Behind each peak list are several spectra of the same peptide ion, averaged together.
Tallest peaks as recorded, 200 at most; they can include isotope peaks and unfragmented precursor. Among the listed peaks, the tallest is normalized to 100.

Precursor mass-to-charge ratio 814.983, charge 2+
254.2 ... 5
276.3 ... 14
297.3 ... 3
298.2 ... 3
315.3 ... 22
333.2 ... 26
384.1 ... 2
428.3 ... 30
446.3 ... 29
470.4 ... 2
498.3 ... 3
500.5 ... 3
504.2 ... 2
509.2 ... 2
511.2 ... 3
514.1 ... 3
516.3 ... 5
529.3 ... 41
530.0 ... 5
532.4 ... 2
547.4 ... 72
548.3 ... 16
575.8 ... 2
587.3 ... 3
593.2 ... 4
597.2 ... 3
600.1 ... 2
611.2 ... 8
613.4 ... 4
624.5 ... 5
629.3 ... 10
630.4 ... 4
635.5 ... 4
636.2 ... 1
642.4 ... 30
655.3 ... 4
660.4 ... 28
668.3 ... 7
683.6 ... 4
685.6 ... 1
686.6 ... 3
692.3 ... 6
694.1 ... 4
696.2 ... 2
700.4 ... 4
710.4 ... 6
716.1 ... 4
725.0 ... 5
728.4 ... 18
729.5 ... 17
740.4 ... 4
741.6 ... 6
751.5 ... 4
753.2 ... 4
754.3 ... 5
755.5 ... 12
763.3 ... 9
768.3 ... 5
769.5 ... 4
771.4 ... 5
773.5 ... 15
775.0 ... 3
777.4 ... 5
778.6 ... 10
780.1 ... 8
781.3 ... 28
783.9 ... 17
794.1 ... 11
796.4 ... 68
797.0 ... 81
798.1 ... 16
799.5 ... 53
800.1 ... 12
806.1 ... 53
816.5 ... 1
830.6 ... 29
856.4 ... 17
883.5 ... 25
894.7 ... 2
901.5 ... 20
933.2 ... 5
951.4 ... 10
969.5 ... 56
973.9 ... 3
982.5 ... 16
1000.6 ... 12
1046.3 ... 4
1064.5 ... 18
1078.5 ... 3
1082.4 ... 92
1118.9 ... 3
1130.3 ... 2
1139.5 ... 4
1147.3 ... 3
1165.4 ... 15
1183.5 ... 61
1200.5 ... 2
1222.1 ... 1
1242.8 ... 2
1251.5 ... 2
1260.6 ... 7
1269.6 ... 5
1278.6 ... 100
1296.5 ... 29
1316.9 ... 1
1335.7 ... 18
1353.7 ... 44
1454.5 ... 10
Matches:
* DLISSLVAGLLTIGTR: 0.99
Monoisotopic mass: 1627.9509 Da; Cleavages seen: 10 of 15; Source protein: Probable ATP-citrate synthase subunit 1 (SPBC1703.07, Q9P7W3); Position in protein: 439-454; Order not fixed by the main ion series: D1-S5, T15-R16
Marked peaks: 276.3 (y2) | 333.2 (y3) | 446.3 (y4) | 498.3 (b5-H2O) | 516.3 (b5) | 529.3 (y5-H2O) | 547.4 (y5) | 548.3 (y5 iso1) | 611.2 (b6-H2O) | 629.3 (b6) | 630.4 (b6 iso1) | 642.4 (y6-H2O) | 660.4 (y6) | 700.4 (a7) | 710.4 (b7-H2O) | 728.4 (b7) | 755.5 (y7-H2O) | 771.4 (a8) | 773.5 (y7) | 781.3 (b8-H2O) | 799.5 (b8) | 806.1 (precursor-H2O++) | 830.6 (y8) | 856.4 (b9) | 883.5 (y9-H2O) | 901.5 (y9) | 951.4 (b10-H2O) | 969.5 (b10) | 982.5 (y10-H2O) | 1000.6 (y10) | 1064.5 (b11-H2O) | 1082.4 (b11) | 1183.5 (b12) | 1278.6 (b13-H2O) | 1335.7 (b14-H2O) | 1353.7 (b14)

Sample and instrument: The sample was sourced from Schizosaccharomyces pombe. Dissociation method: CID. The fragment scans are low resolution (about ±0.5 m/z).